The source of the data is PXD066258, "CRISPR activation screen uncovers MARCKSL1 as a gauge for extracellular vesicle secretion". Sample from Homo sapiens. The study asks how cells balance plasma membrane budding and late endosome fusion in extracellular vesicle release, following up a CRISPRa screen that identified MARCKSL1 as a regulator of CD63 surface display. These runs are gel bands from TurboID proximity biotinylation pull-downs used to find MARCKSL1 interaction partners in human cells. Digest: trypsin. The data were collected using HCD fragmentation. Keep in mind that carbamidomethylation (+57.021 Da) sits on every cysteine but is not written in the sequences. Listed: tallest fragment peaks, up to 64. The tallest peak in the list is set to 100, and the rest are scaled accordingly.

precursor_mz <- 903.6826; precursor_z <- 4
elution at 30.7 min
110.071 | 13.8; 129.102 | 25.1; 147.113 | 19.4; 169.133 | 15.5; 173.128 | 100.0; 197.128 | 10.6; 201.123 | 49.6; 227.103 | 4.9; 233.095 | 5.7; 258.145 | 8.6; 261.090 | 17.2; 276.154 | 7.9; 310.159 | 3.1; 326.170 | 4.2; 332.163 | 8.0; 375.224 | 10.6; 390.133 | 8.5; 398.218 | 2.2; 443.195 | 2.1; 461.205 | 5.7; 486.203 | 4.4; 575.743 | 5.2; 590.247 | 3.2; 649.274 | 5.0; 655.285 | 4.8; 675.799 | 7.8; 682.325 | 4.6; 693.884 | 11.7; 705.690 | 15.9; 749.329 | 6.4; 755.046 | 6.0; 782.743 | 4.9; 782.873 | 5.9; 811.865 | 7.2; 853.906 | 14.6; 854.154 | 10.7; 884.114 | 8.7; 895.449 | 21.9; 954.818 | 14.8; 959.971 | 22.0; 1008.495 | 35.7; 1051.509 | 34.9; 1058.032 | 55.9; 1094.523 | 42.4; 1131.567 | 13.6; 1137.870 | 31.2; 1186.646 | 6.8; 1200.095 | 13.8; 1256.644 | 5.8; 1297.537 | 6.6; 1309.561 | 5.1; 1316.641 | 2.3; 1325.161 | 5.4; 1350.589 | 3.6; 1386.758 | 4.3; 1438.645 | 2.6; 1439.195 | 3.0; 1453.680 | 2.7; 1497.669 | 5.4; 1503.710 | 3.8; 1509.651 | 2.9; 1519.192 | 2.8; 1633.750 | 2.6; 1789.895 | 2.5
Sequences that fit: {"SIMEECGGVHIHFPVEGSGSDTVVIRGPSSDVEK": "99%"}
PTMs: only the fixed ones | Formula: C153H243N43O54S2 | Precursor mass error: -0.5 ppm | Explained intensity: 70% | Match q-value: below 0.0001 | From protein: Vigilin (HDLBP, Q00341) | Location: 678-711 | Organism: Homo sapiens | Observed mass: 3610.701 Da | Order not fixed by the main ion series: S1-I2, G7-V9, P14-V15, G17-D21, T22-V23, V24-D31
Ions assigned: 110.07 immonium H, 129.10 y1-H2O, 147.11 y1, 169.13 internal PV-CO, 173.13 a2, 197.13 internal PV, 201.12 b2, 233.10 internal ME-CO, 258.15 y2-H2O, 261.09 internal ME, 276.15 y2, 326.17 internal PVE, 332.16 b3, 375.22 y3, 390.13 internal MEE, 398.22 internal IHF, 443.20 b4-H2O, 461.21 b4, 590.25 b5, 675.80 b12++, 693.88 y13++, 705.69 y21+++, 749.33 b13++, 895.45 y18++, 954.82 y28+++, 959.97 y19++, 1058.03 y21++, 1131.57 y22++, 1137.87 y32+++, 1186.65 y11, 1200.10 y23++, 1256.64 y24++, 1325.16 y25++, 1350.59 b12, 1386.76 y13, 1497.67 b13, 1789.90 y18